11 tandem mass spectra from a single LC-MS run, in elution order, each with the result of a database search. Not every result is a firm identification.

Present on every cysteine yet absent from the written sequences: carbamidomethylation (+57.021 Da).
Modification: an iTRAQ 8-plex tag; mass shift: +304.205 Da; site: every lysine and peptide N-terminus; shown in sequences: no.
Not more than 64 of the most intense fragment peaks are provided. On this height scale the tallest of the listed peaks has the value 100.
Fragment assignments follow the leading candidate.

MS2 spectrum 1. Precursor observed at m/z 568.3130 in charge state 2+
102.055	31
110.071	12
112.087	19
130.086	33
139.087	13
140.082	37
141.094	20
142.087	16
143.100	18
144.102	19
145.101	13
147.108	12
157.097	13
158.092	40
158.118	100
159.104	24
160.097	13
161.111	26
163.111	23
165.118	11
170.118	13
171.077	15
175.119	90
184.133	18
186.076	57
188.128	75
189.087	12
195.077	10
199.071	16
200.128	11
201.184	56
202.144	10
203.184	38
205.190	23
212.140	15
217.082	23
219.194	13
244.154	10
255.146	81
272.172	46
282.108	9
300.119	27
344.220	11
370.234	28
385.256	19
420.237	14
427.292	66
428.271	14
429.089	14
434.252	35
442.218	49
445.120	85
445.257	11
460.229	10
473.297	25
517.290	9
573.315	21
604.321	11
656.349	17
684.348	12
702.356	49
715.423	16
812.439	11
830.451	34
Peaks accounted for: 102.055 E immonium | 112.087 R-NH3 immonium | 158.092 y1-NH3 | 175.119 y1 | 255.146 y2-NH3 | 272.172 y2 | 385.256 y3 | 434.252 b1 | 517.290 b2-H2O | 604.321 b3-H2O
Top hit: ETSELPR (0.85)
Theoretical neutral mass: 1134.6188 Da
Mass error: -6.4 ppm
Protein match: Chloride channel CLIC-like protein 1 (Clcc1, Q9WU61)

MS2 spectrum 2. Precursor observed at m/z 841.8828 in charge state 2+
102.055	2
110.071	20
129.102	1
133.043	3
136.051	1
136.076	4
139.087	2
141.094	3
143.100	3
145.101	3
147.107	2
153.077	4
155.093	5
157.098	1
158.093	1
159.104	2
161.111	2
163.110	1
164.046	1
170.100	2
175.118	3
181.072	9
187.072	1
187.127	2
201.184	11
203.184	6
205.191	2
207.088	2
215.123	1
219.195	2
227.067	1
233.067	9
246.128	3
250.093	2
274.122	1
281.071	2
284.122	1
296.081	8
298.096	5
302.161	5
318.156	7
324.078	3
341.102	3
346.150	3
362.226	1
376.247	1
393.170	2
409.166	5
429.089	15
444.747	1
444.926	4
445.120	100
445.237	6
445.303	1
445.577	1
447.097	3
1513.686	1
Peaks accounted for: none made
Top hit: unknown

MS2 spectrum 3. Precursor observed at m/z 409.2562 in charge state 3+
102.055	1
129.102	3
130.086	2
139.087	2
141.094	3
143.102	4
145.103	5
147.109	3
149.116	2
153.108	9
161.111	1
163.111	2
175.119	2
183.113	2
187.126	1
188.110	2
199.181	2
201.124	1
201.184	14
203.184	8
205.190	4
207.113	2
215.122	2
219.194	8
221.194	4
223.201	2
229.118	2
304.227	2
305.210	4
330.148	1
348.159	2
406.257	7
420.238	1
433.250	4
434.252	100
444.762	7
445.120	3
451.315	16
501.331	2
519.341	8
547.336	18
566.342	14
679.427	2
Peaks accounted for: none made
Top hit: unknown

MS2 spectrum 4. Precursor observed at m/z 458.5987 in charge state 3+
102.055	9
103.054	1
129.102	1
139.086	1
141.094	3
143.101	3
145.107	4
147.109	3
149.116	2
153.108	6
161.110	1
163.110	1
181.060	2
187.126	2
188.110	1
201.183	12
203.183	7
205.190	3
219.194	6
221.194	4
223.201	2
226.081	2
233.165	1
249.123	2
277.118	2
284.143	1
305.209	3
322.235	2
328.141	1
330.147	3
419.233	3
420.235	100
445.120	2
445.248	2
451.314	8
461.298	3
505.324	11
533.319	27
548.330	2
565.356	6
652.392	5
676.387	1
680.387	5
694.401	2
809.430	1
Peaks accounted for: none made
Top hit: no confident match

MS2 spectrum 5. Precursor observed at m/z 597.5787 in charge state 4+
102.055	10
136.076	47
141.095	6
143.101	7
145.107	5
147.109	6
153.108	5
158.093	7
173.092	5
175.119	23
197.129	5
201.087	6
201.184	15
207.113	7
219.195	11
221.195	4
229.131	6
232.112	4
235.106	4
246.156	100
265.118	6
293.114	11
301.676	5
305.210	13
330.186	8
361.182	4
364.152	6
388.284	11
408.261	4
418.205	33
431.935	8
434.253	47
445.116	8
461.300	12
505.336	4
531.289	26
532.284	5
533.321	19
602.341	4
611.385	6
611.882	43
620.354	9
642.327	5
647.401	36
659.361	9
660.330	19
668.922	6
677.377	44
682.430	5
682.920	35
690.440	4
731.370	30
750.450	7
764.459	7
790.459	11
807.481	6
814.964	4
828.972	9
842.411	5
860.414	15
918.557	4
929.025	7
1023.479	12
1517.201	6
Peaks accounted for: 102.055 E immonium | 136.076 Y immonium | 158.093 y1-NH3 | 173.092 EA-CO internal | 175.119 y1 | 201.087 EA internal | 207.113 AY-CO internal | 229.131 y2-NH3 | 235.106 AY internal | 246.156 y2 | 265.118 YE-CO internal | 293.114 YE internal | 305.210 tag ion | 361.182 y3 | 364.152 AYE internal | 418.205 y4 | 434.253 b1 | 505.336 a2 | 531.289 y5 | 532.284 y5 iso1 | 533.321 b2 | 602.341 b3-H2O | 611.882 b6 2+ | 620.354 b3 | 642.327 y6-H2O | 647.401 b7 2+ | 659.361 b4-H2O | 660.330 y6 | 677.377 b4 | 682.920 b8 2+ | 690.440 SGIK internal | 731.370 y7 | 764.459 b9 2+ | 790.459 b5 | 828.972 b10 2+ | 842.411 y8-H2O | 860.414 y8 | 929.025 b12 2+ | 1023.479 y9
Top hit: EVSGIKAAYEAELGDAR (0.99)
Theoretical neutral mass: 2386.2954 Da
Mass error: -4.0 ppm
Protein match: Prelamin-A/C (Lmna, P48679)

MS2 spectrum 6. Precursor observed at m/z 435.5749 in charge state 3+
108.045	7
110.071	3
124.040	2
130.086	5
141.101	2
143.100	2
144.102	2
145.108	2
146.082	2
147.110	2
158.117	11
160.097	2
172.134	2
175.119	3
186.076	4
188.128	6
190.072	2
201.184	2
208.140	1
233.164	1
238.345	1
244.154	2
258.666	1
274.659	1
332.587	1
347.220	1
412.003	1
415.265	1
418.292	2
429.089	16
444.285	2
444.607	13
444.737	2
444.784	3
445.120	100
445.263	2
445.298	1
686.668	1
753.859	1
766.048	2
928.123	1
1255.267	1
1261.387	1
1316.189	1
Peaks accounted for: none made
Top hit: none found

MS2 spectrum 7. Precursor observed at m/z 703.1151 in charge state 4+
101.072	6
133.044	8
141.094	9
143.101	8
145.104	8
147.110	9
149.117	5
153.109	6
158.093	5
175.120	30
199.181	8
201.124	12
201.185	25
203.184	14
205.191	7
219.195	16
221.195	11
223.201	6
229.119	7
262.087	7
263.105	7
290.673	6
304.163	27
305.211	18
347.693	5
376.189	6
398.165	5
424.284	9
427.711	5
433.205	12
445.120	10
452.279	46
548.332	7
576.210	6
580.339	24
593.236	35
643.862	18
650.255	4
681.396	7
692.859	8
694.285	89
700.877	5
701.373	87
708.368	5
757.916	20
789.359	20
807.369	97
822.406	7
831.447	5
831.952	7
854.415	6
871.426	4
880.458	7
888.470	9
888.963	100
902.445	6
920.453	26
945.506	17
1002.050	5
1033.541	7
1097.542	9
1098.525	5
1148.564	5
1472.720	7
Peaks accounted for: 101.072 Q immonium | 133.044 C(cam) immonium | 158.093 y1-NH3 | 175.120 y1 | 201.124 DL-CO internal | 229.119 DL internal | 262.087 TC internal | 263.105 FD internal | 304.163 y2 | 305.211 tag ion | 376.189 DLF internal | 424.284 a1 | 433.205 y3 | 452.279 b1 | 548.332 KD internal | 576.210 y4-NH3 | 580.339 b2 | 593.236 y4 | 643.862 b5 2+ | 692.859 b6-NH3 2+ | 694.285 y5 | 701.373 b6 2+ | 708.368 CKD internal | 757.916 b7 2+ | 789.359 y6-H2O | 807.369 y6 | 822.406 NCKD internal | 831.447 b8 2+ | 831.952 b8 2+ iso1 | 854.415 b4 | 880.458 b9-NH3 2+ | 888.963 b9 2+ | 902.445 y7-H2O | 920.453 y7 | 945.506 b10 2+ | 1002.050 b11 2+ | 1033.541 y8 | 1148.564 y9
Top hit: FQNCKDLFDLILTCEER (0.99)
Theoretical neutral mass: 2808.4400 Da
Mass error: -3.1 ppm
Protein match: RNA polymerase II subunit A C-terminal domain phosphatase SSU72 (Ssu72, Q4KLK9)

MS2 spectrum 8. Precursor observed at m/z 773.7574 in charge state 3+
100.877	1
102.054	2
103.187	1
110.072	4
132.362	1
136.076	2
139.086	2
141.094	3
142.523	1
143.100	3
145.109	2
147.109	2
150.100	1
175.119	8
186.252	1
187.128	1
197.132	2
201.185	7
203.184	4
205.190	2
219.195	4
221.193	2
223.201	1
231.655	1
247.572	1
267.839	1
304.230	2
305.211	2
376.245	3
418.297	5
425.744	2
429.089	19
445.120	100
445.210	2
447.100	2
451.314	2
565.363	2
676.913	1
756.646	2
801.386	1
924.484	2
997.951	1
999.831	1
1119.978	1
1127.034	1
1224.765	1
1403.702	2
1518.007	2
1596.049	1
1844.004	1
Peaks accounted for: none made
Top hit: unidentified

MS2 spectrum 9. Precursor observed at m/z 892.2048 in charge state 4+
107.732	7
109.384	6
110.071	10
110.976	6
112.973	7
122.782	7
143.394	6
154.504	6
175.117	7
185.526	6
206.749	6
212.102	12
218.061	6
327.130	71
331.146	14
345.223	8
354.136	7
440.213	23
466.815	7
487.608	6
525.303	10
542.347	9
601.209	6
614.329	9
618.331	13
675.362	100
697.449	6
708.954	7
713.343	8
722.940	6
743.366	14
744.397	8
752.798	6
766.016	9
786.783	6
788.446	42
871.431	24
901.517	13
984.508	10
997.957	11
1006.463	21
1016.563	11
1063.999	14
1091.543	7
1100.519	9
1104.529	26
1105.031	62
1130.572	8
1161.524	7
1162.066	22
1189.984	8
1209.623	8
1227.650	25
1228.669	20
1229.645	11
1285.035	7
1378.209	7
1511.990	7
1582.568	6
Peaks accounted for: none made
Top hit: no peptide assigned

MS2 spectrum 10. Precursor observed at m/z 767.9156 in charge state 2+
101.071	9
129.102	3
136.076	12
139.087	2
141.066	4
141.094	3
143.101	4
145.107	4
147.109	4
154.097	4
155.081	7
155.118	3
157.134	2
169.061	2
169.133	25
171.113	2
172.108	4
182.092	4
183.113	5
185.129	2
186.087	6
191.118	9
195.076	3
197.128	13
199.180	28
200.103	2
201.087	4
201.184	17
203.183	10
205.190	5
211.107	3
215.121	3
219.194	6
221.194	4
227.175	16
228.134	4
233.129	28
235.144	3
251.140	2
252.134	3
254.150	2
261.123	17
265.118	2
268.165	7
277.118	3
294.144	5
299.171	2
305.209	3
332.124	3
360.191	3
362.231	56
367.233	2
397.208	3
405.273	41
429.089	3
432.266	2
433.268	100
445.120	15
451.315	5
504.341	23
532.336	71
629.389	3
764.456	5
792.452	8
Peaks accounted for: none made
Top hit: no peptide assigned

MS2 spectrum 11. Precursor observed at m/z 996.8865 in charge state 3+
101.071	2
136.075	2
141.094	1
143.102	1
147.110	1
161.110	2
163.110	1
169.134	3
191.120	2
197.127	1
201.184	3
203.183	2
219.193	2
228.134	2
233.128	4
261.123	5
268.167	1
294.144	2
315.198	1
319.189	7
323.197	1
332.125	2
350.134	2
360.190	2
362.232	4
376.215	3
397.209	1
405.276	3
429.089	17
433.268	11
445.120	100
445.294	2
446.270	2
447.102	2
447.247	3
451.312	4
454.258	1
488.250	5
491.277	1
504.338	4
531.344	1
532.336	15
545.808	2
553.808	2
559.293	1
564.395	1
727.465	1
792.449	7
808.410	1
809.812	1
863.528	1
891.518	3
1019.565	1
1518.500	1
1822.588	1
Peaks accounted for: none made
Top hit: unidentified

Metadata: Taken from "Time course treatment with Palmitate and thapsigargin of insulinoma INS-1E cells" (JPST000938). Biological source: Rattus rattus. The sample: material: INS-1E insulinoma cells; strain: INS-1E. The digesting enzyme was trypsin. The instrument was LTQ Orbitrap Velos, and the fragmentation method was HCD.